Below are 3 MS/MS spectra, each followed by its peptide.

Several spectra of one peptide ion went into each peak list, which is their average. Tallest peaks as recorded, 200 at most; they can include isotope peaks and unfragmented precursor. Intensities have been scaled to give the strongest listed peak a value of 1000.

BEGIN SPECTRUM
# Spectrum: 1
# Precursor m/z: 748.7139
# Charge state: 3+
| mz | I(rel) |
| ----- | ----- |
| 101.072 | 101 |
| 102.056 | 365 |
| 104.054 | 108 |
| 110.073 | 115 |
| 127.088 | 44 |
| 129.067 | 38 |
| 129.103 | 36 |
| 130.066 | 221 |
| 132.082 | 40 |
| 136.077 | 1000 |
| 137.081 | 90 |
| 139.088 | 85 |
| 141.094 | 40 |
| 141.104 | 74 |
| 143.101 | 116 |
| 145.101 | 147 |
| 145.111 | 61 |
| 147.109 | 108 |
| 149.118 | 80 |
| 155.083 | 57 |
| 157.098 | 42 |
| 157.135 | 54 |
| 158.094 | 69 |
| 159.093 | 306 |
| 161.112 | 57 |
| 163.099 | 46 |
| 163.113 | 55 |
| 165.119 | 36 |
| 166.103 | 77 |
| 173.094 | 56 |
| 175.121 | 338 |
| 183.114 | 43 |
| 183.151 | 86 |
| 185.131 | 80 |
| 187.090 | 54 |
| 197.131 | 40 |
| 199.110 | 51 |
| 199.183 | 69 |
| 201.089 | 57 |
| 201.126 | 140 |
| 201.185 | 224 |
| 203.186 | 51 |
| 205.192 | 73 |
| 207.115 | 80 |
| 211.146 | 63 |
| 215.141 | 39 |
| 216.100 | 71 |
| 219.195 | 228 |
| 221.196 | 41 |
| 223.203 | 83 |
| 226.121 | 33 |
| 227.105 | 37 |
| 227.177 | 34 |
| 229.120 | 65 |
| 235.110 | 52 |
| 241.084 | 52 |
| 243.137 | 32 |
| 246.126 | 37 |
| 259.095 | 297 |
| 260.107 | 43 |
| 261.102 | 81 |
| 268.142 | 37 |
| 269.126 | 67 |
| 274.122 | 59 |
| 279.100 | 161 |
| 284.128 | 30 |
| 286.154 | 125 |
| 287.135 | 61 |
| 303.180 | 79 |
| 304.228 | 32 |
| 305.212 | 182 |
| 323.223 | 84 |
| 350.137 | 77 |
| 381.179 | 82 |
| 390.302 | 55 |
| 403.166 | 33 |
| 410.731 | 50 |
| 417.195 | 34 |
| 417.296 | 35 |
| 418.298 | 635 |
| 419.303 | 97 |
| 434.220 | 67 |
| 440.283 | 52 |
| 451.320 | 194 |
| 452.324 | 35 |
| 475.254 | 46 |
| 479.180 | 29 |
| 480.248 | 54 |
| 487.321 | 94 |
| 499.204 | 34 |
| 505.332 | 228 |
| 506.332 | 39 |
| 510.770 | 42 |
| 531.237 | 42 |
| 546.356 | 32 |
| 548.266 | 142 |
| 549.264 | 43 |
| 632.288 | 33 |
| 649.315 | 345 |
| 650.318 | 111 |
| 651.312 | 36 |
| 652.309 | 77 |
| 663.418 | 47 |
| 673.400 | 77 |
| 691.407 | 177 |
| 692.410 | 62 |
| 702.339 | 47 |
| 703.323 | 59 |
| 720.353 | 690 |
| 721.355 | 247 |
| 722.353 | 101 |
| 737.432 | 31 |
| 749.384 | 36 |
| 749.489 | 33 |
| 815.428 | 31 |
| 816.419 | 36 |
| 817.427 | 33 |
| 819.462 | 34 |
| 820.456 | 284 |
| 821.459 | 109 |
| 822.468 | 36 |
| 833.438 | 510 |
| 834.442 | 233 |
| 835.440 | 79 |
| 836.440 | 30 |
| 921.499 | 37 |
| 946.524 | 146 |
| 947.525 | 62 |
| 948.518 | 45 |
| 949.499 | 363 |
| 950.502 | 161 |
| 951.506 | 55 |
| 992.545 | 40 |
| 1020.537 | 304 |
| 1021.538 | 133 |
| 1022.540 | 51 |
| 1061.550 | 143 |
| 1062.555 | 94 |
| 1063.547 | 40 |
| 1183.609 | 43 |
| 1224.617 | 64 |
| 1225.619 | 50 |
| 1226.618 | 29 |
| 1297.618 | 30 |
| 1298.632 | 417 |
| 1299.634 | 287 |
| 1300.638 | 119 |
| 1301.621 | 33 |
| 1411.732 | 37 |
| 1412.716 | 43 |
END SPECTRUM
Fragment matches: 101.072 = immonium Q, 102.056 = immonium E, 104.054 = immonium M, 136.077 = immonium Y, 137.081 = immonium Y iso1, 145.101 = internal AT-CO, 155.083 = internal AT-H2O, 157.135 = internal IA-CO, 158.094 = y1-NH3, 159.093 = immonium W, 173.094 = internal AT, 175.121 = y1, 185.131 = internal IA, 199.183 = internal II-CO, 201.089 = internal EA, 201.126 = internal DI-CO, 207.115 = internal AY-CO, 216.100 = internal TN, 227.177 = internal II, 229.120 = internal DI, 235.110 = internal AY, 241.084 = internal EE-H2O, 246.126 = internal SW-CO, 259.095 = internal EE, 260.107 = internal MQ, 269.126 = internal ATN-H2O, 274.122 = internal SW, 279.100 = internal YD, 286.154 = y2-NH3, 287.135 = internal ATN, 303.180 = y2, 305.212 = whole tag, 350.137 = internal AYD, 390.302 = a1, 403.166 = internal SWE, 417.195 = y3-NH3, 418.298 = b1, 419.303 = b1 iso1, 434.220 = y3, 479.180 = internal EAYD, 487.321 = b2-H2O, 505.332 = b2, 506.332 = b2 iso1, 531.237 = y4-NH3, 548.266 = y4, 549.264 = y4 iso1, 632.288 = y5-NH3, 649.315 = y5, 650.318 = y5 iso1, 651.312 = y5 iso2, 663.418 = a3, 673.400 = b3-H2O, 691.407 = b3, 692.410 = b3 iso1, 702.339 = y6-H2O, 703.323 = y6-NH3, 720.353 = y6, 721.355 = y6 iso1, 722.353 = y6 iso2, 815.428 = y7-H2O, 816.419 = y7-NH3, 817.427 = y7-NH3 iso1, 820.456 = b4, 821.459 = b4 iso1, 822.468 = b4 iso2, 833.438 = y7, 834.442 = y7 iso1, 835.440 = y7 iso2, 836.440 = y7 iso3, 921.499 = a5, 946.524 = y8, 947.525 = y8 iso1, 948.518 = y8 iso2, 949.499 = b5, 950.502 = b5 iso1, 951.506 = b5 iso2, 992.545 = a6, 1020.537 = b6, 1021.538 = b6 iso1, 1022.540 = b6 iso2, 1061.550 = y9, 1062.555 = y9 iso1, 1063.547 = y9 iso2, 1183.609 = b7, 1224.617 = y10, 1225.619 = y10 iso1, 1226.618 = y10 iso2, 1298.632 = b8, 1299.634 = b8 iso1, 1300.638 = b8 iso2, 1301.621 = b8 iso3, 1411.732 = b9, 1412.716 = b9 iso1
Leading candidate: [iTRAQ8plex]-ISWEEAYDIIATNMQR
How sure: 0.99
Protein match: Dimethyl sulfoxide reductase DmsA (dmsA, P18775)

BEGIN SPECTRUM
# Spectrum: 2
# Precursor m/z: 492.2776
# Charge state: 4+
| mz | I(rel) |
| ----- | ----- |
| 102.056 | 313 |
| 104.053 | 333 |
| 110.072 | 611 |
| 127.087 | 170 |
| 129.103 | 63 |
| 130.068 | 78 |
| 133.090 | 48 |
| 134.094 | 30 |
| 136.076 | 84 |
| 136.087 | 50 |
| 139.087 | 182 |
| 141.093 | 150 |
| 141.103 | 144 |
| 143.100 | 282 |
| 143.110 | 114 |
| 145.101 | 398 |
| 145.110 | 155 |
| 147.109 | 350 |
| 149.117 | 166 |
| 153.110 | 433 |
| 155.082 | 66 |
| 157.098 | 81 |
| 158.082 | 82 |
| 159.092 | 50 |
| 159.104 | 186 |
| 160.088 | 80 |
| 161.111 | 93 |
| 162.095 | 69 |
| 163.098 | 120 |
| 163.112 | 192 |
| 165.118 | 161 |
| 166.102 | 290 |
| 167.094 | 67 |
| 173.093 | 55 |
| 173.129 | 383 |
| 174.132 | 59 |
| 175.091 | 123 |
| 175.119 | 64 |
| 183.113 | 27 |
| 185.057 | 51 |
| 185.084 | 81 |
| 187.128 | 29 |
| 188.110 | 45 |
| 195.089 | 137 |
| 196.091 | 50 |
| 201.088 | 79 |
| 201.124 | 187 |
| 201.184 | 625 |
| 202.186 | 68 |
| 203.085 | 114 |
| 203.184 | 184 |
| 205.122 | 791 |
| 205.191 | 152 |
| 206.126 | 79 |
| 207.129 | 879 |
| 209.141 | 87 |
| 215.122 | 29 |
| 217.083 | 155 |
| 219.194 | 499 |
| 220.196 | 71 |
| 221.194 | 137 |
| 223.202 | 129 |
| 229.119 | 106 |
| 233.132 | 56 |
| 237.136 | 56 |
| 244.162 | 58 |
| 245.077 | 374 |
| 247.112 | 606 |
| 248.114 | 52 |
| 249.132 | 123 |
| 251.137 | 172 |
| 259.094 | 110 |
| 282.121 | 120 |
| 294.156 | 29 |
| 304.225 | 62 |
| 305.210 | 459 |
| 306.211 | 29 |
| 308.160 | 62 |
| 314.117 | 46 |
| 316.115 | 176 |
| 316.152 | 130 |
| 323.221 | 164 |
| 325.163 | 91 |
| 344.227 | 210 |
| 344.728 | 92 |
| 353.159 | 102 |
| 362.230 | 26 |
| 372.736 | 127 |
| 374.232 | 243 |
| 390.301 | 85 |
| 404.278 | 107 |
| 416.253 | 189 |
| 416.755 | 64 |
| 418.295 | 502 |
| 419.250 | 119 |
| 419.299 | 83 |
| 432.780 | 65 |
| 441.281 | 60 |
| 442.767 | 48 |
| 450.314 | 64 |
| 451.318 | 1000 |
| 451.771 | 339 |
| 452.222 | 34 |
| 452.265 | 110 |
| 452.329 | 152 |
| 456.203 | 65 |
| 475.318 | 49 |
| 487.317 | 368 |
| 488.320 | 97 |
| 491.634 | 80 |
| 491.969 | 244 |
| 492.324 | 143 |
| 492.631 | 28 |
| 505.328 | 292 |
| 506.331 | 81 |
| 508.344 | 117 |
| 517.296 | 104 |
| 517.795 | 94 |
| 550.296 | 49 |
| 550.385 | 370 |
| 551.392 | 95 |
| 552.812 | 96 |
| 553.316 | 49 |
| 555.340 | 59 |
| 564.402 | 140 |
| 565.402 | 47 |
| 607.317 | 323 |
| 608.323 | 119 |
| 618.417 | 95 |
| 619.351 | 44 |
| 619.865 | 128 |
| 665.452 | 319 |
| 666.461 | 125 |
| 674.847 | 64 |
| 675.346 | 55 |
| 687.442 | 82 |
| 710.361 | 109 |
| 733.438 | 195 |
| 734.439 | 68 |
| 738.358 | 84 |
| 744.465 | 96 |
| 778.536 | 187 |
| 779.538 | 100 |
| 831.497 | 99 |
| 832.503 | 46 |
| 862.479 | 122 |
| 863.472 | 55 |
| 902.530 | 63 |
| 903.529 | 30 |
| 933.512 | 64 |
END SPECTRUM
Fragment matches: 102.056 = immonium E, 104.053 = immonium M, 110.072 = immonium H, 282.121 = internal SGH, 294.156 = internal GHV, 305.210 = whole tag, 306.211 = whole tag iso1, 316.115 = internal DEA, 316.152 = internal SLD, 344.227 = y3++, 344.728 = y3++ iso1, 353.159 = internal ASGH, 372.736 = y4++, 390.301 = a1, 416.253 = y5++, 416.755 = y5++ iso1, 418.295 = b1, 419.299 = b1 iso1, 442.767 = y6-H2O++, 451.318 = y1, 451.771 = y6++, 452.265 = y6++ iso1, 487.317 = b2-H2O, 488.320 = b2-H2O iso1, 505.328 = b2, 506.331 = b2 iso1, 517.296 = y7++, 517.795 = y7++ iso1, 550.385 = y2, 551.392 = y2 iso1, 552.812 = y8++, 553.316 = y8++ iso1, 618.417 = b3, 674.847 = y10++, 675.346 = y10++ iso1, 687.442 = y3, 733.438 = b4, 734.439 = b4 iso1, 744.465 = y4, 831.497 = y5, 832.503 = y5 iso1, 862.479 = b5, 863.472 = b5 iso1, 902.530 = y6, 903.529 = y6 iso1, 933.512 = b6
Leading candidate: [iTRAQ8plex]-ISLDEAMASGHVK[iTRAQ8plex]
How sure: 0.99
Protein match: Phosphoglucomutase (pgm, P36938)

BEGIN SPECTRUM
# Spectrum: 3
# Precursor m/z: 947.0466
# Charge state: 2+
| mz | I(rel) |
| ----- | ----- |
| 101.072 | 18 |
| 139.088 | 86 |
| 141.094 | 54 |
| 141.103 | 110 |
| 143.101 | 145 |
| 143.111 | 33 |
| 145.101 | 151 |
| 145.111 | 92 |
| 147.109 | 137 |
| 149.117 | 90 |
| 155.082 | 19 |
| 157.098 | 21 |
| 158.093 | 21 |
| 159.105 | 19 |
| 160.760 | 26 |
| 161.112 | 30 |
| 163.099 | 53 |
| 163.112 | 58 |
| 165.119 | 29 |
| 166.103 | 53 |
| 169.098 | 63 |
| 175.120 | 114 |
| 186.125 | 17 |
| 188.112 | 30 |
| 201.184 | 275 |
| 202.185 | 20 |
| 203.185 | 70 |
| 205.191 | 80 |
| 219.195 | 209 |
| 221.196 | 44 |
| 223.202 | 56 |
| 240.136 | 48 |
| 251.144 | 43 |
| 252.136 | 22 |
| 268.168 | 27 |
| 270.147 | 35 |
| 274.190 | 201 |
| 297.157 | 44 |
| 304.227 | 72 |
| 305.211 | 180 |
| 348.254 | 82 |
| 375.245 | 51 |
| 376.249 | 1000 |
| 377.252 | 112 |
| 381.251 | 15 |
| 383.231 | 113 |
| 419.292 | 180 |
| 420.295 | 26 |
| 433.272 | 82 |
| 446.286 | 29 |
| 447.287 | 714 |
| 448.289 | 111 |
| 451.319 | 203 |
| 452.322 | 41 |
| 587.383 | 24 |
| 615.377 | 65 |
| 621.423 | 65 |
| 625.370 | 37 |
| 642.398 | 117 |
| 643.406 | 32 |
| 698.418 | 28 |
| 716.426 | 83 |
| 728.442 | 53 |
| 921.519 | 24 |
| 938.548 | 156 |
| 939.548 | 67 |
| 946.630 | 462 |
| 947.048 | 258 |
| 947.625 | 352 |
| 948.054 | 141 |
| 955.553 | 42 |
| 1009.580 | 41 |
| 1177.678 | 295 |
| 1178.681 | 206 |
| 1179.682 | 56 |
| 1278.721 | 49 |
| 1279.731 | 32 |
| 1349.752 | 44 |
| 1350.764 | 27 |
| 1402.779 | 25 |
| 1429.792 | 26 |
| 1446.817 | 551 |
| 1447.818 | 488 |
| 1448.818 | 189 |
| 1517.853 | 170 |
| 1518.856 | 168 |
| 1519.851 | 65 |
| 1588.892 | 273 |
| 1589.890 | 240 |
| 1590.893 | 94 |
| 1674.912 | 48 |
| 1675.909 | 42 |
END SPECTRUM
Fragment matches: 101.072 = immonium Q, 141.103 = internal AP-CO, 155.082 = internal PG, 158.093 = y1-NH3, 169.098 = internal AP, 175.120 = y1, 240.136 = internal APA, 252.136 = internal PAT-H2O, 268.168 = internal PGL, 270.147 = internal PAT, 297.157 = internal PAQ, 305.211 = whole tag, 348.254 = a1, 375.245 = y3, 376.249 = b1, 377.252 = b1 iso1, 381.251 = internal PGLL, 419.292 = a2, 420.295 = a2 iso1, 447.287 = b2, 448.289 = b2 iso1, 587.383 = a4, 615.377 = b4, 625.370 = y6-NH3, 642.398 = y6, 643.406 = y6 iso1, 698.418 = b5-H2O, 716.426 = b5, 921.519 = y9-NH3, 938.548 = y9, 939.548 = y9 iso1, 947.048 = prec++, 955.553 = b8, 1009.580 = y10, 1177.678 = y12, 1178.681 = y12 iso1, 1179.682 = y12 iso2, 1278.721 = y13, 1279.731 = y13 iso1, 1349.752 = y14, 1350.764 = y14 iso1, 1429.792 = y15-NH3, 1446.817 = y15, 1447.818 = y15 iso1, 1448.818 = y15 iso2, 1517.853 = y16, 1518.856 = y16 iso1, 1519.851 = y16 iso2
Leading candidate: [iTRAQ8plex]-AAPATPAAPAQPGLLSR
How sure: 0.99
Protein match: Ribonuclease E (rne, P21513)

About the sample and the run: Sample species: Escherichia coli. The experiment used HCD for fragmentation.